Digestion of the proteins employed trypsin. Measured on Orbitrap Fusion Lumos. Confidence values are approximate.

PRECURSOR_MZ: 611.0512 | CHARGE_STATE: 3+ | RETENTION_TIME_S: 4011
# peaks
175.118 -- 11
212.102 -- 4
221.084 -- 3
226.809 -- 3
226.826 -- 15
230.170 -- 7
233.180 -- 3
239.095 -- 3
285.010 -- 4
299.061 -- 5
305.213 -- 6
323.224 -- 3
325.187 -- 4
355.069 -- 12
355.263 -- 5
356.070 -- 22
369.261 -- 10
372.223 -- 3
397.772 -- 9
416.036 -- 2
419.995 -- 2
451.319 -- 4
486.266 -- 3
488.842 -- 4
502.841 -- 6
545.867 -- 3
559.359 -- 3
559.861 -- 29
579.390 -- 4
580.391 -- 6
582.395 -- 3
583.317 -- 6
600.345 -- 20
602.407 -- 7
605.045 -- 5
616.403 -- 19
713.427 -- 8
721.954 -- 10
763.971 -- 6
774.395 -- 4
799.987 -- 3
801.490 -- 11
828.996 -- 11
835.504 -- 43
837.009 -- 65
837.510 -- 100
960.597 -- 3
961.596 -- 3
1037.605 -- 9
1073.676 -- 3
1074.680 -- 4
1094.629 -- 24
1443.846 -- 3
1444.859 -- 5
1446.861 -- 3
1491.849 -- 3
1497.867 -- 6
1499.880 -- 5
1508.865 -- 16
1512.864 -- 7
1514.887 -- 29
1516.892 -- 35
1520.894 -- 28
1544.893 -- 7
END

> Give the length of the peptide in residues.
Residues: 11.

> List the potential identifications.
[+304.2071]-K[+304.2071]GPLNLPNLTR (prob. 99%)

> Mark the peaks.
m/z 175.118: y1
m/z 305.213: cleaved tag
m/z 325.187: int PLN
m/z 369.261: b1^2+
m/z 372.223: y3-NH3
m/z 397.772: b2^2+
m/z 486.266: y4-NH3
m/z 502.841: b4^2+
m/z 559.861: b5^2+
m/z 583.317: y5-NH3
m/z 600.345: y5
m/z 605.045: p-H2O^3+
m/z 616.403: b6^2+
m/z 713.427: y6
m/z 721.954: b8^2+
m/z 1037.605: y9
m/z 1094.629: y10

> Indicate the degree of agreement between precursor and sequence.
The error is -1.0 ppm, given a calculated m/z of 611.0518.